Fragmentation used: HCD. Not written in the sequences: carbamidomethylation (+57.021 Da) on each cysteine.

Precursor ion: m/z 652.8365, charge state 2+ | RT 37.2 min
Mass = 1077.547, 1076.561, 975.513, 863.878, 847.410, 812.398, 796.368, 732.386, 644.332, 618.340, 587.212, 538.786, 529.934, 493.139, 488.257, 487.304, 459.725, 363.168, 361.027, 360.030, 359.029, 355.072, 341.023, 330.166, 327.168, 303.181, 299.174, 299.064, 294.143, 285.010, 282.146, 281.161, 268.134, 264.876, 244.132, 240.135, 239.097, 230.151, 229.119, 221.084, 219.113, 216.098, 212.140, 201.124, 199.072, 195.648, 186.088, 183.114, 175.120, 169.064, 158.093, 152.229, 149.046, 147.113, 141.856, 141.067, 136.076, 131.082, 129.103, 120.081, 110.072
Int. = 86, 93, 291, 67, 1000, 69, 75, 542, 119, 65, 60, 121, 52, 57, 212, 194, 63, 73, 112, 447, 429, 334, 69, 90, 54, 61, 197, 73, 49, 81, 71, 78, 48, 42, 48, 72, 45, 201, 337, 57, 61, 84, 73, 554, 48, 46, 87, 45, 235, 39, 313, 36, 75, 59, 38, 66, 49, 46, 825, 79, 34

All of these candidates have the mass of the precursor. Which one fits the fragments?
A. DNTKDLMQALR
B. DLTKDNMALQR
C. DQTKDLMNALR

Best fit: B
Series b and y, matched ions: 3 for A, 12 for B and 1 for C.

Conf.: 0.99
Assignments:
175.120  y1
303.181  y2
487.304  y4
618.340  y5
732.386  y6
847.410  y7
975.513  y8
488.257  y8(2+)
1076.561  y9
538.786  y9(2+)
229.119  b2
330.166  b3
158.093  y1-NH3
201.124  a2
644.332  p-NH3(2+)
212.140  internal TK-H2O
230.151  internal TK
244.132  internal KD